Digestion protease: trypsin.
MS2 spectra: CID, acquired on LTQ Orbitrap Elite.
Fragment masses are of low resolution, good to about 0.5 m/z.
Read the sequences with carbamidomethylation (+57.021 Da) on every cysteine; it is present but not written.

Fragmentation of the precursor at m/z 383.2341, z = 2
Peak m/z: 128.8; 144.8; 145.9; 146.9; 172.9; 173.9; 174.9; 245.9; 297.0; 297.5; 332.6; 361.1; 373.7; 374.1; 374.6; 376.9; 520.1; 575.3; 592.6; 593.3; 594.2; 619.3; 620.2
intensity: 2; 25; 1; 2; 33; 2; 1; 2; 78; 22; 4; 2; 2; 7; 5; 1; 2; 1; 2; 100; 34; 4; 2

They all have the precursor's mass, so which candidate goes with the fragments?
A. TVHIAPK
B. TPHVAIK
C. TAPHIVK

C, that is, TAPHIVK. Looking at matched b and y ions, we get 3 for A, 3 for B and 8 for C.

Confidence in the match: 98%
Ions assigned:
| m/z | ion |
|---|---|
| 593.3 | y5 |
| 297.0 | y5++ |
| 332.6 | y6++ |
| 172.9 | b2 |
| 619.3 | b6 |
| 144.8 | a2 |
| 374.1 | precursor-H2O++ |
| 594.2 | y5 isotope |
| 620.2 | b6 isotope |